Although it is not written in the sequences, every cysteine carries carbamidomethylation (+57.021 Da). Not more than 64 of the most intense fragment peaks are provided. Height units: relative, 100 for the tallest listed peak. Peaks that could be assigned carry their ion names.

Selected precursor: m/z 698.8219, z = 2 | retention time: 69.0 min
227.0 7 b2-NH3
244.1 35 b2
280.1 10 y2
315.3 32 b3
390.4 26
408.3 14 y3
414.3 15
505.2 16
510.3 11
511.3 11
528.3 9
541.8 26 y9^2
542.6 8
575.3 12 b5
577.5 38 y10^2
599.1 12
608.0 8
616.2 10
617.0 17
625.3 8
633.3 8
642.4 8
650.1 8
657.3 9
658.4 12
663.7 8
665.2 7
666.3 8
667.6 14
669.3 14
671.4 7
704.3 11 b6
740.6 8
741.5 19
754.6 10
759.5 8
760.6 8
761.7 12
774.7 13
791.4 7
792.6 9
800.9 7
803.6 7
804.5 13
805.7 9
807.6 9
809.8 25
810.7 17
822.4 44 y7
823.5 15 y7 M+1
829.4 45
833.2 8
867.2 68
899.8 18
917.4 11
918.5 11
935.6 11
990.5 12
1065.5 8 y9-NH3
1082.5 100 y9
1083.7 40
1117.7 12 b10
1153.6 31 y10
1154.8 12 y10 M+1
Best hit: DQAPYEPSTKNF (prob. 0.99)
Formula: C62H89N15O22
Intensity explained: 38%
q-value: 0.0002
Organism: Schizosaccharomyces pombe
Order taken from the database: D1-Q2, P4-Y5, P7-T9, N11-F12

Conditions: The sample was sourced from Schizosaccharomyces pombe OY26. Sample conditions: strain: oy26; material: whole cell lysate; extract: in-gel digest with AspN. Peptides were generated by digestion with Asp-N. Fragmentation by CID; spectra measured on LTQ Orbitrap Elite. The fragment scans are low resolution (about ±0.5 m/z).